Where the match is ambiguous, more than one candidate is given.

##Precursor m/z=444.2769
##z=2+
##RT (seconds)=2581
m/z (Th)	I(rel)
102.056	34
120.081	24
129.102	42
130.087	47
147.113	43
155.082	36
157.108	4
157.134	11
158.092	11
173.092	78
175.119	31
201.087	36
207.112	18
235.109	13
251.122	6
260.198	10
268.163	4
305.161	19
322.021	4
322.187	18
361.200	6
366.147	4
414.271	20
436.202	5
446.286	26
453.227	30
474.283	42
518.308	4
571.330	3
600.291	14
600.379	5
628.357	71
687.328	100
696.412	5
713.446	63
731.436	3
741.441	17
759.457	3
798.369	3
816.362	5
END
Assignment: RFGIPGLK
Confidence in the match: 99%
PTMs: none | Theoretical neutral mass: 886.5389 Da | Error: +0.4 ppm | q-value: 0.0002 | Taxon: Homo sapiens | Measured neutral mass: 886.539 Da
Fragment annotation: {"y1": 147.113, "y2": 260.198, "y4": 414.271, "b3": 361.200, "b4": 474.283, "b5": 571.330, "b6": 628.357, "b7": 741.441, "y1-H2O": 129.102, "y1-NH3": 130.087, "a4": 446.286, "a7": 713.446, "imm(F)": 120.081}

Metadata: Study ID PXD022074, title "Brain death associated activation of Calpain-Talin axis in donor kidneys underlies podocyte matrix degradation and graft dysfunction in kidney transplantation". The sample was prepared from Homo sapiens. Sample details: run type: fraction series; material: kidney cortex biopsy, pooled; fraction: gel slice 17. The digesting enzyme was trypsin. Spectrometer: Q Exactive HF.